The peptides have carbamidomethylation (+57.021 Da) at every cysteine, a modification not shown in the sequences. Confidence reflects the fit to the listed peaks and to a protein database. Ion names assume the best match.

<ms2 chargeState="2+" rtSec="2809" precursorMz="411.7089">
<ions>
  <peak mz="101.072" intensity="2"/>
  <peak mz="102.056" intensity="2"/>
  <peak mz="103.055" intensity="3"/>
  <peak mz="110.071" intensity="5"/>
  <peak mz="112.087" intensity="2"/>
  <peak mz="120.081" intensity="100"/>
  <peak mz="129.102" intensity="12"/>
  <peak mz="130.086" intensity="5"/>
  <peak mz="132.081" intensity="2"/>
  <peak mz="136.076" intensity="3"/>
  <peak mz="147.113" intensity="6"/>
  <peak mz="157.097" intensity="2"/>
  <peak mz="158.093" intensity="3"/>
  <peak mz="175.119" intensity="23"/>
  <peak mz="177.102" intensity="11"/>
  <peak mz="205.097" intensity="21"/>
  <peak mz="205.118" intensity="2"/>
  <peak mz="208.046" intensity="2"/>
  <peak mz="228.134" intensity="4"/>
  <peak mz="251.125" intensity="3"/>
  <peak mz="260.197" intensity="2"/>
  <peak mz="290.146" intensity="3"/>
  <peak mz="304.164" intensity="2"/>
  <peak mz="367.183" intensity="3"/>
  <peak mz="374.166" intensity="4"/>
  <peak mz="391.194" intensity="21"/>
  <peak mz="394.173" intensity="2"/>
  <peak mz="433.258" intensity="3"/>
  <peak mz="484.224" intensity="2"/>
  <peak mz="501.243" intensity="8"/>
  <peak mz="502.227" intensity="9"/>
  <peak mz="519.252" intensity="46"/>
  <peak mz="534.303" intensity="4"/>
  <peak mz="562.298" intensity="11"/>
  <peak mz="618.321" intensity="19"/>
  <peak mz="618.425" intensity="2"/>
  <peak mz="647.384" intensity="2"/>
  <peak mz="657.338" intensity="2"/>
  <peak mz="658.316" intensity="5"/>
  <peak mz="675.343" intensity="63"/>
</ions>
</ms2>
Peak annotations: 175.119 y1 +R, 290.146 y2 +D, 391.194 y3 +T, 519.252 y4 +Q, 618.321 y5 +V, 675.343 y6 +G, 205.097 b2 +FG, 304.164 b3 +V, 158.093 y1-NH3, 374.166 y3-NH3, 501.243 y4-H2O, 502.227 y4-NH3, 251.125 y4-H2O(2+), 657.338 y6-H2O, 658.316 y6-NH3, 177.102 a2, 129.102 int GV-CO, 157.097 int GV, 228.134 int VQ, 101.072 imm(Q), 112.087 imm(R-NH3), 120.081 imm(F)
Call: FGVQTDR
Estimated confidence: likely
Runners-up: FGVQSER (long shot)
Another sequence also explains some of the peaks.
Observed mass: 821.403 Da

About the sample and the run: Sample source (organism): Homo sapiens. Digestion enzyme: trypsin. The method of fragmentation was HCD.